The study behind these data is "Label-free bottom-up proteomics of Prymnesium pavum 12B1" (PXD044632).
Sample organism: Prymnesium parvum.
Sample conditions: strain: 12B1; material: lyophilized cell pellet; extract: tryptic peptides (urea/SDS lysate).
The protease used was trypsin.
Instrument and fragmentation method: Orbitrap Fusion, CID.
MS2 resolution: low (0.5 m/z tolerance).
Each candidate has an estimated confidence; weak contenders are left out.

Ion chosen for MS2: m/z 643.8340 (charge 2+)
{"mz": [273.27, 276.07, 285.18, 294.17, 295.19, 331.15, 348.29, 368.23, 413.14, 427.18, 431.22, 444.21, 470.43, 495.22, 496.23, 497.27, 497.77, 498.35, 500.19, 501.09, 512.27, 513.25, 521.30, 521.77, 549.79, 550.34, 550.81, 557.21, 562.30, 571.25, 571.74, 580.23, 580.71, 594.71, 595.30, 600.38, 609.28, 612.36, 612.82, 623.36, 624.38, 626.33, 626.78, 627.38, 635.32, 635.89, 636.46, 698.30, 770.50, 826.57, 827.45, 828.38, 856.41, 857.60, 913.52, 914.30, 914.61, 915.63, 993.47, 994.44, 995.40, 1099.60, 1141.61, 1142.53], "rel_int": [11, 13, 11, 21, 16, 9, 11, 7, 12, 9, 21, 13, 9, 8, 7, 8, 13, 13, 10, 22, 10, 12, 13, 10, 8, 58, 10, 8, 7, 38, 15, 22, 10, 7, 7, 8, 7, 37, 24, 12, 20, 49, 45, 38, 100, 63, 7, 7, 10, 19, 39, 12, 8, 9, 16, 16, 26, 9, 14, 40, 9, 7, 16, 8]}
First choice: GMGQSGKPLHFK
Assignment confidence: 99%
Competing matches: none
PTMs: none
Formula: C57H91N17O15S
Calculated mass: 1285.6601 Da
Error: -5.2 ppm
Bonds covered: 7 of 11
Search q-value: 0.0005
Source protein: Peptidyl-prolyl cis-trans isomerase (AB1Y20_022362, A0AB34JIL1)
Position in protein: 45-56
Neutral mass: 1285.653 Da
Stretches of unproven order: G1-M2, G6-L9
Annotation:
  294.17 y2 +FK
  431.22 y3 +H
  826.57 y7
  913.52 y8 +S
  521.30 y9++ +Q
  549.79 y10++ +G
  856.41 b9
  993.47 b10 +H
  497.27 b10++
  571.25 b11++ +F
  276.07 y2-H2O
  413.14 y3-H2O
  623.36 y5-H2O
  624.38 y5-NH3
  444.21 b5-NH3
  500.19 b6-H2O
  501.09 b6-NH3